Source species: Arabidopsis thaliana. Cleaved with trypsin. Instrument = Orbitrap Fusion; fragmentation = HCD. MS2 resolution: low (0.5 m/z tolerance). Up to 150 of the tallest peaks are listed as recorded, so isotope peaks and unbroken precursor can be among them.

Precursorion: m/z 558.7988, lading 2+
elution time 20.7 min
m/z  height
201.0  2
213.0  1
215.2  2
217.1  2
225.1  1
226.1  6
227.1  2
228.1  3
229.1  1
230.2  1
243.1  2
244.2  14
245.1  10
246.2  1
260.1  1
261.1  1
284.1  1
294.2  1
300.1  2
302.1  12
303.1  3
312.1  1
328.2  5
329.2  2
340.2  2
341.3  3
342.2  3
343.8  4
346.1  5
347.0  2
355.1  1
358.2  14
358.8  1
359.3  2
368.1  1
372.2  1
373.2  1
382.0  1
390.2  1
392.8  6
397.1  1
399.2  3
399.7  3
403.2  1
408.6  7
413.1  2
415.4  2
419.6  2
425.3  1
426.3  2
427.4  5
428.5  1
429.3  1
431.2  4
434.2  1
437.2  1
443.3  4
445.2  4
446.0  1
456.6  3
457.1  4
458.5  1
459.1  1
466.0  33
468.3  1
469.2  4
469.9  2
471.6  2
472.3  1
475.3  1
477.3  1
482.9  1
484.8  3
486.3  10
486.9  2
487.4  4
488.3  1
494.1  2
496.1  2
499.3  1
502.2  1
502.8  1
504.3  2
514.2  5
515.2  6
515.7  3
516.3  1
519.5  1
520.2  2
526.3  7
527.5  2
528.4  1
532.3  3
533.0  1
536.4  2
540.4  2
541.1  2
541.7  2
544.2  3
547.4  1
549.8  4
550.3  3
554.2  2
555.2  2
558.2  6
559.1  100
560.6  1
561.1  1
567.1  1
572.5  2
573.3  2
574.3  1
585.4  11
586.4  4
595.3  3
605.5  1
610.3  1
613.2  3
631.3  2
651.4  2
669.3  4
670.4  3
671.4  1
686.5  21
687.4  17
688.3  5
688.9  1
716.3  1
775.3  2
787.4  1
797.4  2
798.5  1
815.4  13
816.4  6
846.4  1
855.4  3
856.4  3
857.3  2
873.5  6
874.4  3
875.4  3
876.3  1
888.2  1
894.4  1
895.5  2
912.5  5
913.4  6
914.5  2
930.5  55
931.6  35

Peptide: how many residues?
It has 10 residues.

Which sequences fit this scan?
SVDETVKNPK 0.99

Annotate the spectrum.
226.1,y2-H2O
244.2,y2
284.1,b3-H2O
302.1,b3
358.2,y3
403.2,a4
408.6,y7 2+
413.1,b4-H2O
431.2,b4
466.0,y8 2+
486.3,y4
514.2,b5-H2O
532.3,b5
585.4,y5
586.4,y5 M+1
631.3,b6
686.5,y6
797.4,y7-H2O
798.5,y7-H2O M+1
815.4,y7
816.4,y7 M+1
855.4,b8-H2O
873.5,b8
874.4,b8 M+1
912.5,y8-H2O
930.5,y8
931.6,y8 M+1

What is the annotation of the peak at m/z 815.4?
Ion: y7. m/z: 815.4. Corresponds to the last 7 residues (ETVKNPK), charge 1+.

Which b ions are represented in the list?
b3, b4, b5, b6 and b8.

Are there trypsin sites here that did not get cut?
The enzyme failed to cut after K7, giving a count of 1.

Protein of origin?
T-complex protein 1 subunit eta (CCT7, Q9SF16), residues 521 to 530.